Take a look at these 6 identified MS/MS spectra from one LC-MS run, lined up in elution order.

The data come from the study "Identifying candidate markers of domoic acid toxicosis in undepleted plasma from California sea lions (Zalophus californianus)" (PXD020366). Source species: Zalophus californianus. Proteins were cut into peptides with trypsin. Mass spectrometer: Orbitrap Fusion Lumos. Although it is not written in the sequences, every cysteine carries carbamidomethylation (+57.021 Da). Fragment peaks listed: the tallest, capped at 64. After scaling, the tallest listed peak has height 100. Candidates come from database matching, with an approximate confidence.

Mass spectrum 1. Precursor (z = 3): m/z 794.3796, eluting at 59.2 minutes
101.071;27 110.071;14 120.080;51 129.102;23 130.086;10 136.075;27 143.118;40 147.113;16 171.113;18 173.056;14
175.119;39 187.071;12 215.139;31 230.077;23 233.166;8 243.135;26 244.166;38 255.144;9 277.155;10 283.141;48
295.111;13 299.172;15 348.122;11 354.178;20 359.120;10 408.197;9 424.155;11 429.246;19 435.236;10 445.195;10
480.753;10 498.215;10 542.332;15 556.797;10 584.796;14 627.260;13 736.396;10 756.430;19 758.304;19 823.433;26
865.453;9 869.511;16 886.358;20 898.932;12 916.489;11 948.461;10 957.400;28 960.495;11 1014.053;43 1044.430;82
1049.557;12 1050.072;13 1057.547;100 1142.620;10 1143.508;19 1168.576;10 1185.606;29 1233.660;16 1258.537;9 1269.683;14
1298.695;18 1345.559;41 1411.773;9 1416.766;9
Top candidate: N[Deamidated]GGETSEMYLIQPHSSLTPYR (strong)
Identified fragments:
1057.547 y9
175.119 y1
1185.606 y10
101.071 imm Q
136.075 imm Y
823.433 y7
230.077 b3
1298.695 y11
173.056 b2
584.796 y10-NH3 2+
110.071 imm H
960.495 y8
348.122 int(SEM)
424.155 int(EMY)
1168.576 y10-NH3
435.236 y3
359.120 b4
480.753 y8 2+
736.396 y6
1411.773 y12
408.197 int(MYL)

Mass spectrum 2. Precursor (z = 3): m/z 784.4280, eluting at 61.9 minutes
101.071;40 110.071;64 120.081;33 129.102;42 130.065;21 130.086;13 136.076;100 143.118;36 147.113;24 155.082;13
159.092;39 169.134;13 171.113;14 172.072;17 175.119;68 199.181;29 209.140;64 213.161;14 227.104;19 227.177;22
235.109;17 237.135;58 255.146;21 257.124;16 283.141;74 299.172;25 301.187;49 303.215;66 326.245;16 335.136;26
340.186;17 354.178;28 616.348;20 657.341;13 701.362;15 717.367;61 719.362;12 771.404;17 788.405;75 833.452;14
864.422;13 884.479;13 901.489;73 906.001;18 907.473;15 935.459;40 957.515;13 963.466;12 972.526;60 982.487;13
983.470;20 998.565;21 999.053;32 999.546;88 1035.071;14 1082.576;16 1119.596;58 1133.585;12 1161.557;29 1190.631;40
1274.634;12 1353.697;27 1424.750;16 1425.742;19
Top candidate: HVYTKALLAYAFALAGNQDKR picked at isotope +1 (very strong)
Identified fragments:
136.076 imm Y
788.405 y7
901.489 y8
175.119 y1
303.215 y2
209.140 a2
110.071 imm H
717.367 y6
972.526 y9
1119.596 y10
237.135 b2
301.187 int(TKA)
1190.631 y11
101.071 imm Q
120.081 imm F
199.181 int(LL-CO)
1353.697 y12
227.177 int(LL)
616.348 b11 2+
172.072 int(GN)
235.109 int(AY)

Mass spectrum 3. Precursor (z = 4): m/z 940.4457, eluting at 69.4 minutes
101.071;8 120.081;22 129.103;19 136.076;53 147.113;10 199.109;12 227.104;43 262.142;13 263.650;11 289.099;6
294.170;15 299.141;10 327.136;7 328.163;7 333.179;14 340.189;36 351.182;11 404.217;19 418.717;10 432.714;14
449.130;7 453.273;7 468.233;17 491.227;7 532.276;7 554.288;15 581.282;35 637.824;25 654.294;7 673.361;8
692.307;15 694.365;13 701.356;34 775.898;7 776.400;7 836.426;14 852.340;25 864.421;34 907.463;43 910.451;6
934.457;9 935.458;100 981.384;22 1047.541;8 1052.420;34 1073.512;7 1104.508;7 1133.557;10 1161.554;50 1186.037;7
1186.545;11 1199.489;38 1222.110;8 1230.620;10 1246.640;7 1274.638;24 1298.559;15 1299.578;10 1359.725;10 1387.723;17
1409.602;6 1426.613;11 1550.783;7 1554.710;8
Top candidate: RHPYFYAPELLYYAQQYKQVFAECCQAADK picked at isotope +1 (very strong)
Identified fragments:
935.458 b7
136.076 imm Y
1161.554 b9
227.104 int(PE)
907.463 a7
1199.489 y10
340.189 int(PEL)
581.282 b9 2+
701.356 b5
864.421 b6
1052.420 y9
852.340 y7
637.824 b10 2+
1274.638 b10
981.384 y8
120.081 imm F
129.103 y1-H2O
404.217 y4
468.233 b7 2+
1387.723 b11
692.307 y6
294.170 b2
1298.559 y11
554.288 b4
432.714 b6 2+
836.426 a6
333.179 y3
694.365 b11 2+
262.142 y2
199.109 int(PE-CO)
1186.545 y19 2+ iso1
1426.613 y12
351.182 b5 2+
1230.620 b19 2+
1359.725 a11
299.141 int(YY-CO)
147.113 y1
1133.557 a9
1222.110 b19-NH3 2+
673.361 a5
1554.710 y13
101.071 imm Q
453.273 int(PELL)
776.400 b12 2+ iso1
532.276 y5
1104.508 y18 2+
449.130 int(CCQ)
327.136 int(YY)
1186.037 y19 2+
491.227 int(YAQQ)
1246.640 a10
775.898 b12 2+
1550.783 b12
328.163 int(AQQ)
1409.602 y12-NH3
289.099 int(CQ)

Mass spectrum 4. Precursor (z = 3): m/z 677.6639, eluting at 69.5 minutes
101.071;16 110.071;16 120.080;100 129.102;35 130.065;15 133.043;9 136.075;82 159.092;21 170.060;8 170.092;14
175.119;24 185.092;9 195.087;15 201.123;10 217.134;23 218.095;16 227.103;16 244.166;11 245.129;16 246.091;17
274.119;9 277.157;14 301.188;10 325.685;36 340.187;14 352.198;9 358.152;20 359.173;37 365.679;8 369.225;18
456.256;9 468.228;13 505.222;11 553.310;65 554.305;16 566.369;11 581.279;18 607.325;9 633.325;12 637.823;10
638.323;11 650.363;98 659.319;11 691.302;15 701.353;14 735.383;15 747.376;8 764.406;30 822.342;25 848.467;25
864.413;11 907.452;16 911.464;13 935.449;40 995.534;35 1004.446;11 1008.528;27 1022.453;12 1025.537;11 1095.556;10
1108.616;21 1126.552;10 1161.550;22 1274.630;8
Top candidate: GHYFWMLSPFNPPSPPR picked at isotope +1 (very strong)
Identified fragments:
120.080 imm F
650.363 y6
136.075 imm Y
553.310 y5
359.173 int(PFN)
325.685 y6 2+
764.406 y7
1008.528 y9
822.342 b6
175.119 y1
217.134 int(PF-CO)
159.092 imm W
358.152 b3
369.225 y3
110.071 imm H
245.129 int(PF)
195.087 b2
691.302 b5
277.157 y5 2+
911.464 y8
1022.453 b8
505.222 b4
1004.446 b8-H2O
201.123 int(LS)
1095.556 y10
185.092 int(SP)
456.256 y4
352.198 y3-NH3
747.376 y7-NH3

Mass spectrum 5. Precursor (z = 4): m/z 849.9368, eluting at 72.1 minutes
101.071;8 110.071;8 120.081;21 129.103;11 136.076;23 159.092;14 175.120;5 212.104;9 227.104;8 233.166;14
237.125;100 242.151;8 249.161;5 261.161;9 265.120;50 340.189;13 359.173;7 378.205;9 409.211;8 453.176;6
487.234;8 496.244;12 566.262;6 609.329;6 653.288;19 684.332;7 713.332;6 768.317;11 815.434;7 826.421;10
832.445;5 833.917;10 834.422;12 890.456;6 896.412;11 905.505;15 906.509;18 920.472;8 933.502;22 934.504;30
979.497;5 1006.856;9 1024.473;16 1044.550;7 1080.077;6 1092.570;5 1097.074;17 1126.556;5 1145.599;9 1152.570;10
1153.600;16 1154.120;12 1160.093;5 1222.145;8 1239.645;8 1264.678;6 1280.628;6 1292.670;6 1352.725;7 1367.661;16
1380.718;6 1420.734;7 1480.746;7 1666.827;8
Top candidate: TYIFIDEAHITQALIWLSQKQKDNGCFR picked at isotope +1 (very strong)
Identified fragments:
237.125 a2
265.120 b2
136.076 imm Y
120.081 imm F
653.288 y5
1097.074 y18 2+
1367.661 y11
1024.473 y8
159.092 imm W
233.166 int(IF-CO)
834.422 y13 2+ iso1
896.412 y7
768.317 y6
1152.570 y9
833.917 y13 2+
378.205 b3
1006.856 y25 3+
261.161 int(IF)
110.071 imm H
1222.145 y20 2+
1666.827 y13
101.071 imm Q
1480.746 y12
684.332 y11 2+
1044.550 y26 3+
890.456 y14 2+
453.176 int(DEAH)
1280.628 y10
175.120 y1

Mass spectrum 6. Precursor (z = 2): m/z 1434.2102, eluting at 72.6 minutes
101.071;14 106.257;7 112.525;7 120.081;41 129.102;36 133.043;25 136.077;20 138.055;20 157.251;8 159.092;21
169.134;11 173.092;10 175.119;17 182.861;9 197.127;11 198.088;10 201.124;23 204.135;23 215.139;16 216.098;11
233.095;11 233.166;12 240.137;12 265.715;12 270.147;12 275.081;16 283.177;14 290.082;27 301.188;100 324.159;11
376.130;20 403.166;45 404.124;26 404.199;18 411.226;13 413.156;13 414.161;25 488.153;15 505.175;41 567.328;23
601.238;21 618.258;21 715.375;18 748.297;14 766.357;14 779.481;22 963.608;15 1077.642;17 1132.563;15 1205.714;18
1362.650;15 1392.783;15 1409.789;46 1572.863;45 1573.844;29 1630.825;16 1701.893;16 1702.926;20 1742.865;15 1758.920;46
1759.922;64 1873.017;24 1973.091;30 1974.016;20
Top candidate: TNCELFETLGEYGFQNALLVRYTK picked at isotope +1 (very strong)
Identified fragments:
1759.922 y15 iso1
1758.920 y15
1409.789 y12
1572.863 y13
403.166 int(CEL)
120.081 imm F
505.175 b4
129.102 y1-H2O
404.124 int(NCE)
133.043 imm C(cam)
567.328 y4
779.481 y6
618.258 b5
601.238 b5-NH3
376.130 b3
136.077 imm Y
1205.714 y10
1077.642 y9
1701.893 y14
1392.783 y12-NH3
488.153 b4-NH3
963.608 y8
748.297 b6-NH3
101.071 imm Q
411.226 y3
216.098 b2
198.088 b2-H2O